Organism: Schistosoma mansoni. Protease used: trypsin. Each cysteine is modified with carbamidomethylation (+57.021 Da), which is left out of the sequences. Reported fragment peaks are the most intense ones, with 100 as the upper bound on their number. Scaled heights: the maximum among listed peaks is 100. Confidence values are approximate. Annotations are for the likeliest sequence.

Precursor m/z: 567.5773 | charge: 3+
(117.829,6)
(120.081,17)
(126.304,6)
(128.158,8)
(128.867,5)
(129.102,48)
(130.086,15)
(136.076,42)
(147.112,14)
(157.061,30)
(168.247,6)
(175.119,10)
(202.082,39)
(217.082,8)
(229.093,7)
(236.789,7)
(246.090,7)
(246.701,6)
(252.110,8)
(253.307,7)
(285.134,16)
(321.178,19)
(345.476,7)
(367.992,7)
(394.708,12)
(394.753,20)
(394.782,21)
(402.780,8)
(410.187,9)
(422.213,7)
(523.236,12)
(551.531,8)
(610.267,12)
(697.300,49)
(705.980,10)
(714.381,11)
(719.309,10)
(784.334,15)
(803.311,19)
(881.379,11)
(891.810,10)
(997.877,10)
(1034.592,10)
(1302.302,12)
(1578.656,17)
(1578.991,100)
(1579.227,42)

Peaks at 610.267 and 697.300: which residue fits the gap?
Difference 87.033, in line with serine (S) (residue mass 87.032).

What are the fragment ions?
- 147.112: y1
- 321.178: y3
- 523.236: y5
- 610.267: y6
- 697.300: y7
- 784.334: y8
- 881.379: y9
- 202.082: b2
- 129.102: y1-H2O
- 130.086: y1-NH3
- 803.311: b7-NH3
- 120.081: immonium F
- 136.076: immonium Y

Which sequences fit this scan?
SNYFHNGPSSSSDSSK
How sure: 0.99

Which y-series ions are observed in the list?
y1, y3, y5, y6, y7, y8 and y9.

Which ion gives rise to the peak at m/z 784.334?
It is y8 at m/z 784.334: the last 8 residues (SSSSDSSK), charge 1+.